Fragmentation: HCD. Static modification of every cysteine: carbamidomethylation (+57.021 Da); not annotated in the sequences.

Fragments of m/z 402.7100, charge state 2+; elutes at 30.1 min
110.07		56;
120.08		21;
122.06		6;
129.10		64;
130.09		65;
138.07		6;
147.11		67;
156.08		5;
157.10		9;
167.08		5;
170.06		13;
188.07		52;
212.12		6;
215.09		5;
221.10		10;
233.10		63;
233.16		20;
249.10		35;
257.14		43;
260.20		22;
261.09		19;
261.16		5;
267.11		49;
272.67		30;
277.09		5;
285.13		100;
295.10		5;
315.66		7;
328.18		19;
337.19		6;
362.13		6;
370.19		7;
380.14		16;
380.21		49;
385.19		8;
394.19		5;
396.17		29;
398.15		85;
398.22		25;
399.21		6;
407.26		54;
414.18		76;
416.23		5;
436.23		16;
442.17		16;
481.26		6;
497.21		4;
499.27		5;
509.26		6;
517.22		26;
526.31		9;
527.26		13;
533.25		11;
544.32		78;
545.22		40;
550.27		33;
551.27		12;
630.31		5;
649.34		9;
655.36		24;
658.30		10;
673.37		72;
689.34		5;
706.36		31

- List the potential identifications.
  * MEHFIK (0.90)

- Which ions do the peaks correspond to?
  147.11  y1
260.20  y2
407.26  y3
544.32  y4
272.67  y4^2
673.37  y5
337.19  y5^2
261.09  b2
398.15  b3
545.22  b4
658.30  b5
129.10  y1-H2O
130.09  y1-NH3
526.31  y4-H2O
655.36  y5-H2O
328.18  y5-H2O^2
380.14  b3-H2O
233.10  a2
517.22  a4
630.31  a5
394.19  precursor-NH3^2
233.16  int FI-CO
249.10  int EH-H2O
257.14  int HF-CO
261.16  int FI
267.11  int EH
285.13  int HF
396.17  int EHF-H2O
398.22  int HFI
414.18  int EHF
527.26  int EHFI
110.07  imm(H)
120.08  imm(F)

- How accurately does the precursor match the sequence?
  Theory gives m/z 402.7073; the error is then +6.8 ppm.

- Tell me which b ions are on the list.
  b2, b3, b4 and b5.

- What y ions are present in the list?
  y1, y2, y3, y4 and y5.

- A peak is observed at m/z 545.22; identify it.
  The ion b4 gives the peak at m/z 545.22; it corresponds to the first 4 residues (MEHF), charge 1+.